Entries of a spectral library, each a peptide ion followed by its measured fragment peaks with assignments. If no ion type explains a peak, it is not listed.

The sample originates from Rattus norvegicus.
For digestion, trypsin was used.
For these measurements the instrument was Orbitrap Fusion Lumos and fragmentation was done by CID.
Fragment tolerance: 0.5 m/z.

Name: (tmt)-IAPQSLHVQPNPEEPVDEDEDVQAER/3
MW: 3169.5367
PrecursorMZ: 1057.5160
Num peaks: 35
414.28 18 b2
488.91 42 b7^2
538.54 31 b8^2
602.39 100 y5
708.08 63 b11^2
726.43 14 b5
811.54 10 a6
820.95 11 b13^2
839.52 39 b6
840.47 16 b6+i
846.34 19 y7
879.01 28 y15^2
885.63 88 b14^2
976.57 32 b7
984.63 54 y17^2
1041.28 36 b17^2
1075.68 34 b8
1090.49 37 y9
1163.04 15 b19^2
1166.73 19 y20^2
1203.74 65 b9
1204.68 20 b9+i
1205.41 15 y10
1285.43 40 b21^2
1379.35 10 y24^2
1401.66 75 y12
1402.66 44 y12+i
1414.81 16 b11 or y25^2
1499.01 16 b25^2
1530.75 12 y13
1531.65 13 y13+i
1756.76 25 y15
1757.77 11 y15+i
1967.81 31 y17
1968.77 31 y17+i
Confidence: secure

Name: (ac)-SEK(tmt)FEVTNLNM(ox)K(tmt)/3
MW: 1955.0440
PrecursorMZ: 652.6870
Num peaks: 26
319.27 13 y3^2
376.24 38 y1
432.99 29 y5^2
446.67 22 b5^2
483.47 34 y6^2
496.45 79 b6^2
523.27 35 y2
524.14 13 y2+i
546.92 42 b7^2
609.98 12 y11^3
616.32 22 b3
620.24 19 y3-17
637.32 100 y3
638.28 33 y3+i
647.05 38 parent-18^3
660.30 41 b9^2
708.81 17 b10-17^2 or b10-18^2
750.42 18 y4
791.17 48 b11^2
864.47 19 y5
892.42 31 b5
893.42 12 b5+i
965.51 13 y6
991.56 28 b6
992.52 14 b6+i
1092.56 20 b7
Confidence: secure

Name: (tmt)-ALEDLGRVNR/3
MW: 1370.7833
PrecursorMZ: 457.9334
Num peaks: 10
357.85 100 y6^2
414.41 2 b2
415.36 8 y7^2
452.09 9 parent-18^3
543.34 5 b3
584.27 4 y5-17
585.33 2 y5-17+i
599.51 7 b9^2
658.32 44 b4
659.30 9 b4+i
Confidence: secure